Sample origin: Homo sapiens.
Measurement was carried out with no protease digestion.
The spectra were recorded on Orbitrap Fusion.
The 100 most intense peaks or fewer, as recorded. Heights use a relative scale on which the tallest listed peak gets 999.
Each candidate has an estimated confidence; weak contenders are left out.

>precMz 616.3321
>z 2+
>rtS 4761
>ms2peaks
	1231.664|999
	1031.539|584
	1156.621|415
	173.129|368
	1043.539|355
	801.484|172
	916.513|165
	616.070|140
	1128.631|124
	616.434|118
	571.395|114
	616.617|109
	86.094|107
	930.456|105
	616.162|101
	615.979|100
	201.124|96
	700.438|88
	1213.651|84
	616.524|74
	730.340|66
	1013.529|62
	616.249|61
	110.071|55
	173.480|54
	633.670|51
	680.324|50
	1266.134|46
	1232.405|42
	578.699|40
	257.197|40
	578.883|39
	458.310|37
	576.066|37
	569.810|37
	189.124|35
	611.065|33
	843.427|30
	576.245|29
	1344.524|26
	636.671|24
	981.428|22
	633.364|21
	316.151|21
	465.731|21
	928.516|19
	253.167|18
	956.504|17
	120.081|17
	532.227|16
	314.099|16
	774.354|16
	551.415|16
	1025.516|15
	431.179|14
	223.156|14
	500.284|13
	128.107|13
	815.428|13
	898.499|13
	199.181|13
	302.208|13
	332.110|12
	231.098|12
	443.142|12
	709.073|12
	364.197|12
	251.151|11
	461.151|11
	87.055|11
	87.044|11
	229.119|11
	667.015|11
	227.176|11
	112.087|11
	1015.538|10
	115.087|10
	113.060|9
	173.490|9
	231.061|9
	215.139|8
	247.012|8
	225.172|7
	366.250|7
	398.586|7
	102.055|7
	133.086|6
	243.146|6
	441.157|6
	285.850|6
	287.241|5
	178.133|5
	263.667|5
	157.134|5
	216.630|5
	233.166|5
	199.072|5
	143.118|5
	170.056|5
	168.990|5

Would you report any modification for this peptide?
None.

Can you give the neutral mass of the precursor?
Result 1230.650 Da; calc: (m/z − 1.00728) × 2.

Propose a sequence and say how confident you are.
SLDDTELRLLG, 99%

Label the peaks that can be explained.
102.055 E immonium, 112.087 R-NH3 immonium, 173.129 a(2), 189.124 y(2), 199.181 int(LL-CO), 201.124 b(2), 227.176 int(LL), 229.119 int(LD), 231.061 int(DD), 231.098 int(TE), 302.208 y(3), 314.099 int(DDT-H2O), 316.151 b(3), 332.110 int(DDT), 431.179 b(4), 458.310 y(4), 461.151 int(DDTE), 465.731 b(8)++, 500.284 int(TELR), 532.227 b(5), 569.810 b(10)-H2O++, 571.395 y(5), 700.438 y(6), 774.354 b(7), 801.484 y(7), 898.499 y(8)-H2O, 916.513 y(8), 930.456 b(8), 1013.529 y(9)-H2O, 1031.539 y(9), 1043.539 b(9), 1128.631 a(10), 1156.621 b(10), 1231.664 parent

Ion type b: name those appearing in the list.
b2, b3, b4, b5, b7, b8, b9 and b10.